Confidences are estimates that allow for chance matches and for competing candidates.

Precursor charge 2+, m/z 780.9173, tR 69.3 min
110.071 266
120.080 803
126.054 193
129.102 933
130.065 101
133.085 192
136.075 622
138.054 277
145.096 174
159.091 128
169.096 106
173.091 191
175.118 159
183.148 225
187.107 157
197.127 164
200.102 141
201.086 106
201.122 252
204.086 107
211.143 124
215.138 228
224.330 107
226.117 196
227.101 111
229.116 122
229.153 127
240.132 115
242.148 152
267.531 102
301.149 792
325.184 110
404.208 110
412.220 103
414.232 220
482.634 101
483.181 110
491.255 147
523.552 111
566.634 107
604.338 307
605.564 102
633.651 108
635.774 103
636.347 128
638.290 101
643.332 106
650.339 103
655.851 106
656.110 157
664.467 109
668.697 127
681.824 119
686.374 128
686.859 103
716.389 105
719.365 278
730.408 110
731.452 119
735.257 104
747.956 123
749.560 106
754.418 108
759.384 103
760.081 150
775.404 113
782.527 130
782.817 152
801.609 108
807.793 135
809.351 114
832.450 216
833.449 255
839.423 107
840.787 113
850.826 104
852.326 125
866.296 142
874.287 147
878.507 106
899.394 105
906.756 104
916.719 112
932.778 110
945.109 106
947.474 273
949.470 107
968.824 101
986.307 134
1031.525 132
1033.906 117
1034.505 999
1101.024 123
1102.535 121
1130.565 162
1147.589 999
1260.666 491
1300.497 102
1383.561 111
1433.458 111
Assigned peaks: 175.12 = y1, 491.26 = y4, 604.34 = y5, 719.37 = y6, 832.45 = y7, 947.47 = y8, 1034.51 = y9, 1147.59 = y10, 1260.67 = y11, 173.09 = b2, 301.15 = b3, 414.23 = b4, 1130.57 = y10-NH3, 145.10 = a2
Candidates, best first:
* TAQILSDLDLTSQR	confident, 99%
Theoretical neutral mass: 1559.8155 Da | Error: +2.9 ppm | Intensity explained: 29% | Bond coverage: 10 of 13 | Source protein: Plexin-B2 (PLXNB2, O15031) | Position in protein: 1522-1535 | Organism: Homo sapiens | Order taken from the database: T1-A2, T11-Q13

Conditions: Material from Homo sapiens was analysed. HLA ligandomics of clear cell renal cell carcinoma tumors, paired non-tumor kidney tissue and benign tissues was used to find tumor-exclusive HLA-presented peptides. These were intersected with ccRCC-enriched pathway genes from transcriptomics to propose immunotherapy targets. HLA class I (W6/32) and class II (Tü39, L243) peptide complexes immunoaffinity purified from tissue; peptides analysed by reversed-phase nanoLC-MS/MS on LTQ Orbitrap, five technical replicates per sample; Proteome Discoverer search, unspecific cleavage, 5% FDR. Sample conditions: material: tumor tissue; clinical group: clear cell renal cell carcinoma; extract: HLA class II peptides (Tü39 and L243 immunoprecipitation). Enzyme: none (no digestion step). Instrument and fragmentation method: LTQ Orbitrap, HCD.